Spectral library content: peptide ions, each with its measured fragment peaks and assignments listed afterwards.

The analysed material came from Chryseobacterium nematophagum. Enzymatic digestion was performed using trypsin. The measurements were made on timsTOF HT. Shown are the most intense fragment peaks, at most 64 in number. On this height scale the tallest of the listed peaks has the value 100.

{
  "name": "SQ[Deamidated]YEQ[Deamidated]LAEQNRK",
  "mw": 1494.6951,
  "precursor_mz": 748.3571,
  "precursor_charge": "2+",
  "mass_to_charge": [1496.845,1495.706,1479.775,1477.695,1378.659,1351.692,1280.633,1261.621,1252.630,1252.618,1240.655,1215.599,1116.567,1103.596,990.513,987.514,891.443,859.488,858.492,858.474,822.364,807.443,762.398,751.308,750.404,746.713,745.407,745.394,740.397,739.838,736.401,736.389,731.880,729.384,727.369,691.369,685.349,674.359,657.329,640.316,638.233,638.227,622.277,617.812,610.240,607.360,545.315,509.197,509.189,508.286,489.237,480.295,417.252,395.203,377.193,293.113,251.148],
  "intensity": [3,100,7,5,1,7,9,2,6,2,19,1,6,6,9,4,8,3,1,3,1,1,4,2,2,1,4,7,4,1,1,1,2,1,3,1,5,6,1,7,3,3,1,2,1,8,3,1,2,6,1,1,1,5,1,2,1],
  "assignment": ["","precursor","","","","","","y10-H2O","","","","","y9","","","y8","","","","y7","b7","","","b6","","","","y6","","precursor-NH3 2+","","","","","","","","y5","y5-NH3","y10 2+","b5","","","","","","y4","","b4","","","","y3","","","",""]
}
Posterior probability: 0.98